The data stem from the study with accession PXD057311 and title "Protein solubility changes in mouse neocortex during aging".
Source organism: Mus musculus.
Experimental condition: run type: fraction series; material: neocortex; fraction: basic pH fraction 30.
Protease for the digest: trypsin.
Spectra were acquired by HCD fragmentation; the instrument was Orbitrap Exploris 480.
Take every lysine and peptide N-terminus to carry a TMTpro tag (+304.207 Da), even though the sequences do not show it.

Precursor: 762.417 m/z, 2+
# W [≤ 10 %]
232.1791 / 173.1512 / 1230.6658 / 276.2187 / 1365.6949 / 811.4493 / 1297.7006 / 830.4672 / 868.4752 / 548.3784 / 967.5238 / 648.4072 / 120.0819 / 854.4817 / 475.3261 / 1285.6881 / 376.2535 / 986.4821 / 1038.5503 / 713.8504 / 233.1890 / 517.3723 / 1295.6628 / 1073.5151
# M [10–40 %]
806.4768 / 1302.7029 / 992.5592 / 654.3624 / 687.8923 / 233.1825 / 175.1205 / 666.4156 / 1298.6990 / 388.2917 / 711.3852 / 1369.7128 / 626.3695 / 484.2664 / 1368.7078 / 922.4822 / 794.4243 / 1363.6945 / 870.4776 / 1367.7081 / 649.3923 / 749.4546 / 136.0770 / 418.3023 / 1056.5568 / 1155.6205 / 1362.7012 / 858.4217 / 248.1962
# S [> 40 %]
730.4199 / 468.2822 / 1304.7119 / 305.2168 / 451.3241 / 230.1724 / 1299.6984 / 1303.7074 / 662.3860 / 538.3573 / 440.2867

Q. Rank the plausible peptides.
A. YWGM(ox)QSK (very high)

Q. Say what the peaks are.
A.
136.08  imm(Y)
305.22  whole tag
440.29  a1
451.32  y1
468.28  b1
538.36  y2
626.37  a2
648.41  y3-H2O
649.39  y3-NH3
654.36  b2
666.42  y3
711.39  b3
730.42  p-CH4SO²⁺
749.45  y4-CH4SO
794.42  b4-CH4SO
806.48  y5-CH4SO
858.42  b4
870.48  y5
922.48  b5-CH4SO
986.48  b5
992.56  y6-CH4SO
1038.55  y6-H2O
1056.56  y6
1073.52  b6

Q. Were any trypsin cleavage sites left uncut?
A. Zero.

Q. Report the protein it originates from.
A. Membrane-associated phosphatidylinositol transfer protein 2 (Pitpnm2, Q6ZPQ6), residues 200 to 206.